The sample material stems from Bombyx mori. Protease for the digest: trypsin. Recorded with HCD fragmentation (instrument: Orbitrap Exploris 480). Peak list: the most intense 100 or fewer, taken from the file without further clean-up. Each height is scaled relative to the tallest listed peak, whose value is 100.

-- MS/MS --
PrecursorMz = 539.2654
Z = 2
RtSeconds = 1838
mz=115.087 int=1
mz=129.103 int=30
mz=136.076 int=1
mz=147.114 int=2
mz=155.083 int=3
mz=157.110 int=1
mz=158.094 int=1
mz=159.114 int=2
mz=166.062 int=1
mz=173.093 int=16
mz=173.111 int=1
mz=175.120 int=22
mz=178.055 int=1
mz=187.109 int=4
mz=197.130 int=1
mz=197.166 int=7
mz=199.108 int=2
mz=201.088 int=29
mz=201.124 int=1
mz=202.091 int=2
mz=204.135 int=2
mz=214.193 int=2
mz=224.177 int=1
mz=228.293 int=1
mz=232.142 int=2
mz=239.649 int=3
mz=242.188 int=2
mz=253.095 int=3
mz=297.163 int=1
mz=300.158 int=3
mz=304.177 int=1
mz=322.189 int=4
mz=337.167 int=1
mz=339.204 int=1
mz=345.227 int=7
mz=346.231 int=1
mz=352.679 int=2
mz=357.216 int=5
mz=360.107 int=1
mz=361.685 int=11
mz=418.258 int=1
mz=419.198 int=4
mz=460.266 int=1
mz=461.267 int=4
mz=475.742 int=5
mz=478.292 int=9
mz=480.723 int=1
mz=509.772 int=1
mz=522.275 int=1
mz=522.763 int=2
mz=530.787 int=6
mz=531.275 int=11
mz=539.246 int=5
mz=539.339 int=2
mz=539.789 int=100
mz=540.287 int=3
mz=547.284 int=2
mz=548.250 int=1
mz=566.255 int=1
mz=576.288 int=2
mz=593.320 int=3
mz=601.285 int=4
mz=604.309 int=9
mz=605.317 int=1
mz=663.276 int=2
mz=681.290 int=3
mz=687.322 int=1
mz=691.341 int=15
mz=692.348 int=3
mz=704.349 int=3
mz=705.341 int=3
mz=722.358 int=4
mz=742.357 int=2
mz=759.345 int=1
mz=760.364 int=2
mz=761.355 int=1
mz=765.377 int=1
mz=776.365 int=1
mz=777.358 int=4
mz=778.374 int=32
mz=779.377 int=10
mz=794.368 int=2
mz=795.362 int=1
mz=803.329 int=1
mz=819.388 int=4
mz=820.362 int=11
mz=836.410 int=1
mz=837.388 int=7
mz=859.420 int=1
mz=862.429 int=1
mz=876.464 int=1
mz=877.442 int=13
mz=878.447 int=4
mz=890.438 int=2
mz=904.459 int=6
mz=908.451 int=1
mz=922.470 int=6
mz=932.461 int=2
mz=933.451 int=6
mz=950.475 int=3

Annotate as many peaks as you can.
175.120	y1 +R
232.142	y2 +G
345.227	y3 +L
547.284	y5 +SD
604.309	y6 +G
691.341	y7 +S
778.374	y8 +S
877.442	y9 +V
201.088	b2 +AE
300.158	b3 +V
157.110	y1-H2O
158.094	y1-NH3
337.167	y7-H2O^2
760.364	y8-H2O
173.093	a2
202.091	b2 iso1
346.231	y3 iso1
605.317	y6 iso1
692.348	y7 iso1
779.377	y8 iso1
878.447	y9 iso1

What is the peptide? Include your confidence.
AEVSSGSDLGR, probability 99%
Likely co-fragmented peptide: KIDEDFRR [z=2] - b2 242.188, b3 357.216, y3 478.292, y4 593.320, b5 601.285, y5 722.358, y6 837.388, b7 904.459, y7 950.475